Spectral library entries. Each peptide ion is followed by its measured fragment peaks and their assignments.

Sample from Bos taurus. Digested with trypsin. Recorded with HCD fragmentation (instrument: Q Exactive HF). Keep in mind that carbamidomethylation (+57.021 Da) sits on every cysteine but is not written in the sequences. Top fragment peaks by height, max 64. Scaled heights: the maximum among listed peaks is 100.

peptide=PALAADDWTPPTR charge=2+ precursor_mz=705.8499
- 110.071		6
- 120.081		6
- 129.102		10
- 130.086		3
- 136.076		7
- 141.102		26 [a2]
- 147.113		6
- 157.133		6 [int AL-28]
- 169.097		100 [b2]
- 169.134		3
- 175.119		14 [y1]
- 185.128		8 [int AL]
- 187.143		7
- 207.114		3
- 211.145		3
- 219.081		3
- 223.110		3
- 227.496		4
- 233.167		5
- 235.110		5
- 237.126		3
- 240.134		6
- 251.104		4
- 256.165		7 [int ALA]
- 260.197		3
- 261.160		3
- 282.181		46 [b3]
- 288.099		6
- 301.129		6
- 306.111		4
- 311.172		4
- 322.138		3
- 325.224		7 [a4]
- 353.218		18 [b4]
- 373.217		5 [y3]
- 375.205		3
- 396.260		4 [a5]
- 409.169		3
- 410.172		4
- 410.241		5
- 424.253		3 [b5]
- 442.182		3
- 453.245		15 [y4-17]
- 470.271		55 [y4]
- 539.283		5 [b6]
- 571.320		15 [y5]
- 631.318		7
- 654.303		6 [b7]
- 697.353		4
- 757.397		29 [y6]
- 815.420		4
- 872.425		26 [y7]
- 914.461		4
- 928.460		3
- 987.452		33 [y8]
- 1040.536		5
- 1058.487		53 [y9]
- 1085.528		3
- 1111.591		9
- 1129.524		58 [y10]
- 1196.573		4
- 1242.608		33 [y11]
- 1313.645		20 [y12]
- 1315.665		4
Confidence in the match: 99%

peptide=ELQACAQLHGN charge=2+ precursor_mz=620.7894
- 110.071		30 [Imm-H]
- 120.081		22
- 129.102		26
- 136.075		9
- 147.113		14
- 155.081		12
- 158.092		12
- 175.119		52
- 185.128		9
- 187.108		10
- 195.088		9
- 197.128		39
- 200.104		8
- 215.113		7
- 215.139		100 [a2]
- 225.123		23 [b2-18]
- 226.119		11
- 242.152		11
- 243.134		44 [b2]
- 251.151		11
- 272.134		14
- 327.140		52 [y3]
- 343.106		10
- 353.182		41 [b3-18]
- 355.159		7
- 358.160		56
- 360.132		9 [int QAC]
- 362.181		22
- 371.189		9 [b3]
- 379.201		8
- 393.213		16
- 396.182		8
- 419.201		11
- 424.218		11 [b4-18]
- 429.233		7
- 431.260		8
- 440.225		21 [y4]
- 461.746		18
- 483.220		7
- 490.721		12
- 492.292		11
- 551.260		12 [y5-17]
- 557.315		9
- 560.304		7
- 568.280		14 [y5]
- 598.304		7
- 603.326		51
- 610.277		7
- 611.304		7
- 639.317		38 [y6]
- 681.308		11
- 734.330		7
- 758.416		7
- 785.412		92
- 791.363		19
- 799.349		28 [y7]
- 825.431		7
- 853.380		7
- 870.386		39 [y8]
- 884.474		10
- 922.482		13
- 981.422		15 [y9-17]
- 998.449		10 [y9]
- 999.502		30
Confidence in the match: 99%

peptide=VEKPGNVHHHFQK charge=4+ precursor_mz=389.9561
- 110.071		59 [Imm-H]
- 120.080		7 [Imm-F]
- 129.102		100 [y1-18]
- 130.085		8 [y1-17]
- 136.076		17
- 147.113		19 [y1]
- 155.081		6
- 156.076		12
- 172.107		5
- 175.118		20
- 201.125		13 [a2]
- 222.125		13
- 227.488		8
- 240.134		47
- 257.163		6 [y2-18]
- 258.147		13 [y2-17]
- 269.125		20 [int PGN]
- 272.171		8
- 275.125		9
- 275.172		5 [y2]
- 285.133		8
- 303.177		6
- 304.146		6
- 340.196		10
- 348.684		9 [y5^2]
- 355.068		8
- 368.194		6 [int PGNV]
- 370.231		8
- 398.746		21
- 400.873		11 [y10^3]
- 417.213		11 [y6^2]
- 422.244		18 [y3]
- 444.223		6
- 449.727		5
- 454.262		10 [b4]
- 463.259		8
- 463.727		5
- 464.221		5
- 466.748		5 [y7^2]
- 472.217		20
- 477.257		7
- 479.228		5
- 480.918		5
- 505.251		14 [int PGNVH]
- 514.263		5
- 523.767		6 [y8^2]
- 527.753		14
- 536.765		6
- 552.279		11 [y9^2]
- 559.298		18 [y4]
- 583.780		5
- 591.799		11
- 592.290		19 [y10-17^2]
- 600.803		65 [y10^2]
- 614.315		6
- 642.311		11 [int PGNVHH]
- 696.354		22 [y5]
- 697.366		8
- 705.322		6
- 751.368		5
- 779.374		14
- 833.424		9 [y6]
- 898.452		6
- 926.432		6
Confidence in the match: 99%

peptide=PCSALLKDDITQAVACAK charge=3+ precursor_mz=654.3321
- 110.071		81
- 115.086		22
- 120.081		42
- 129.102		58 [y1-18]
- 136.076		86
- 147.113		52 [y1]
- 157.133		19
- 159.091		39
- 169.133		24
- 171.112		17
- 173.128		20
- 175.119		47
- 183.149		19
- 199.181		42
- 201.123		26 [y2-17]
- 227.175		43
- 227.476		16
- 227.507		18
- 230.097		16 [a2]
- 233.168		17
- 244.165		100
- 249.125		21
- 258.092		21 [b2]
- 266.160		28
- 272.167		20
- 284.124		41
- 302.099		17
- 302.135		16
- 378.182		24 [y3]
- 449.221		34 [y4]
- 458.680		24
- 490.760		22
- 491.784		17
- 500.740		27 [b9^2]
- 501.253		16 [a5]
- 526.205		31
- 529.252		22 [b5]
- 548.280		37 [y5]
- 556.277		17
- 572.294		33
- 601.303		23
- 619.323		28 [y6]
- 634.253		18
- 715.358		16
- 717.366		52
- 730.353		16 [y7-17]
- 747.358		18
- 768.435		26
- 837.422		40
- 846.401		20
- 848.425		38 [y8]
- 877.404		30
- 881.519		16
- 895.520		64
- 900.434		18
- 908.463		49
- 938.365		21
- 982.570		38
- 990.504		16
- 1007.522		29
- 1039.406		15
- 1049.544		19
- 1081.644		26
- 1191.569		16 [y11]
Confidence in the match: 99%